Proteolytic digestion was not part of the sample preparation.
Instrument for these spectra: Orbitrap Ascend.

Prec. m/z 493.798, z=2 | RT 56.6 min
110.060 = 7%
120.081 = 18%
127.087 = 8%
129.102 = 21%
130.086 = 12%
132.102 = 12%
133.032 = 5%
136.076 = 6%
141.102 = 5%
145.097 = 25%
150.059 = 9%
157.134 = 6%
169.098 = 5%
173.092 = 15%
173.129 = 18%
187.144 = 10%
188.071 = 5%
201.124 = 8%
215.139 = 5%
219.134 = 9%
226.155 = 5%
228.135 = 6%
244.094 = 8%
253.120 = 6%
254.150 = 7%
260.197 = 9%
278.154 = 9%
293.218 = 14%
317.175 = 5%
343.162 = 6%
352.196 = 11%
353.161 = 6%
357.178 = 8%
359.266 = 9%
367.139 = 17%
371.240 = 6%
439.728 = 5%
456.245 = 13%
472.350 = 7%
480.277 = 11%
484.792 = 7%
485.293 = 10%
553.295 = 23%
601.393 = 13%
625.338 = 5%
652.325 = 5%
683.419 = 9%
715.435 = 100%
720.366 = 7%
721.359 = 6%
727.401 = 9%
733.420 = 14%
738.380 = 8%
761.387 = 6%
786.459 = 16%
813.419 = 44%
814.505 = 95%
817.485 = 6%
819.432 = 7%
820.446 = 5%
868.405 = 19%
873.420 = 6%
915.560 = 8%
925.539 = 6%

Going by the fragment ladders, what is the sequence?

For precursor m/z 493.798 and charge 2+: neutral mass 985.581 Da.

y ladder (C-terminus first), start = water + proton (19.018):
y2 260.197: +241.179 = possibly K + L/I (order not shown)
y3 359.266: +99.069 = V
y4 472.350: +113.084 = L/I
y5 601.393: +129.043 = E
y6 715.435: +114.042 = N
y7 814.505: +99.070 = V
y8 915.560: +101.055 = T
Gap from the last y ion to MH+: 71.03 = A

For the b series, read from the N-terminus and start from a proton (1.007):
b2 173.092: +172.085 = possibly A + T (order not shown)
b ion 727.401: +554.309 = a gap, not read here
Remainder from the last b ion to MH+ minus water: 241.18 = possibly K + L/I (order not shown)

Reading, N- to C-terminus: ATVNELV(241.179 Da) (unresolved stretches are given as masses). Leu and Ile weigh the same, so both are written L.

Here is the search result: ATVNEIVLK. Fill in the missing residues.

- LK: calculated 241.179, observed 241.179
Whole peptide: calculated 985.581 Da, measured 985.581.

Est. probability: 0.99
Peaks accounted for: y1-H2O (129.102), y1-NH3 (130.086), a2 (145.097), b2 (173.092), internal-TV-CO (173.129), internal-TV (201.124), internal-NE (244.094), b3-H2O (254.150), y2 (260.197), internal-VNE (343.162), internal-NEI (357.178), y3 (359.266), internal-VNEI (456.245), y4 (472.350), precursor-H2O²⁺ (484.792), y5 (601.393), y6 (715.435), b7 (727.401), y7 (814.505), y8 (915.560)